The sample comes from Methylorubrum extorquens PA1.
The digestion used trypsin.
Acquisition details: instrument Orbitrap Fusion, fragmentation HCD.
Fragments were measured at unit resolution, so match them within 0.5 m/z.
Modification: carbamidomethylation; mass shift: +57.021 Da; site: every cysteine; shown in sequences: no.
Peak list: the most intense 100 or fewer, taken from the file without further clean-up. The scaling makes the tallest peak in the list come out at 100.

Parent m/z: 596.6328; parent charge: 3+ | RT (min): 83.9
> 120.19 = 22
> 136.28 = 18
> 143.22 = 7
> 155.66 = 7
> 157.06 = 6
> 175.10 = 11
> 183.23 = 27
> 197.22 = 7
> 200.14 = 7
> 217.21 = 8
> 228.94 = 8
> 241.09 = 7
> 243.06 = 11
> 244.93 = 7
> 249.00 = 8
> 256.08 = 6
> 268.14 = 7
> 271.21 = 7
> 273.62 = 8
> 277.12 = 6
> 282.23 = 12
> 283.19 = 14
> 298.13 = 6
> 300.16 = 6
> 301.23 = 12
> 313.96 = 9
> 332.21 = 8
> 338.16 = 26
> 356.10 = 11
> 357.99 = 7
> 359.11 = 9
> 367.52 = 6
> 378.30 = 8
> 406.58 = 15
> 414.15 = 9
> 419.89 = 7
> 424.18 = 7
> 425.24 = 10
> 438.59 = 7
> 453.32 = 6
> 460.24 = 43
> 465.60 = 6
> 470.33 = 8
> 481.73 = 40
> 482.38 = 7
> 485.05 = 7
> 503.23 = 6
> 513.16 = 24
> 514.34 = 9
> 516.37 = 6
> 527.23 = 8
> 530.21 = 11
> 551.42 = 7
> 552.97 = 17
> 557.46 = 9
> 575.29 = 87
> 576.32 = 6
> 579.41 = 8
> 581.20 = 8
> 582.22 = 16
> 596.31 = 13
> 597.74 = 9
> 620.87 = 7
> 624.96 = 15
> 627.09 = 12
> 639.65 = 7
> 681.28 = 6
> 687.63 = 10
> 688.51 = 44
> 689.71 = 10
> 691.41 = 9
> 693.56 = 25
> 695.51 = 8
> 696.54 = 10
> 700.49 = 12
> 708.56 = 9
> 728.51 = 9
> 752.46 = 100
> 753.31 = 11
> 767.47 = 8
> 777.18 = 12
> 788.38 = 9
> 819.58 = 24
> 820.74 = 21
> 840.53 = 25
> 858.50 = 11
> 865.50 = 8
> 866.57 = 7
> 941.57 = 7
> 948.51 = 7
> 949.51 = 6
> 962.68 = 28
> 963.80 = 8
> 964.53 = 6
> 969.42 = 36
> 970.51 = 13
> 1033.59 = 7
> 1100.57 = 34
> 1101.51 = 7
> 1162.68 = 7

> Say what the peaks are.
m/z 120.19: imm(F)
m/z 136.28: imm(Y)
m/z 175.10: y(1)
m/z 271.21: b(2)-NH3
m/z 460.24: y(4)
m/z 530.21: b(4)
m/z 557.46: y(5)-H2O
m/z 575.29: y(5)
m/z 576.32: y(5) M+1
m/z 688.51: y(6)
m/z 693.56: b(5)
m/z 708.56: b(11)²⁺
m/z 819.58: y(7)
m/z 840.53: b(6)
m/z 948.51: y(8)
m/z 969.42: b(7)
m/z 970.51: b(7) M+1
m/z 1100.57: b(8)
m/z 1101.51: b(8) M+1

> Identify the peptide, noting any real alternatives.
{"MRLEYFEMIDSVVR": "99%"}

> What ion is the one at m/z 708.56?
Peak at m/z 708.56, assigned b(11)²⁺: the first 11 residues (MRLEYFEMIDS), charge 2+.

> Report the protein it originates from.
Beta-hydroxyacyl-(Acyl-carrier-protein) dehydratase (FabZ-like) (BK022_12925, A0A1S1P5D7), residues 1 to 14.

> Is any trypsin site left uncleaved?
n = 1; after R2.

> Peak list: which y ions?
y1, y4, y5, y6, y7 and y8.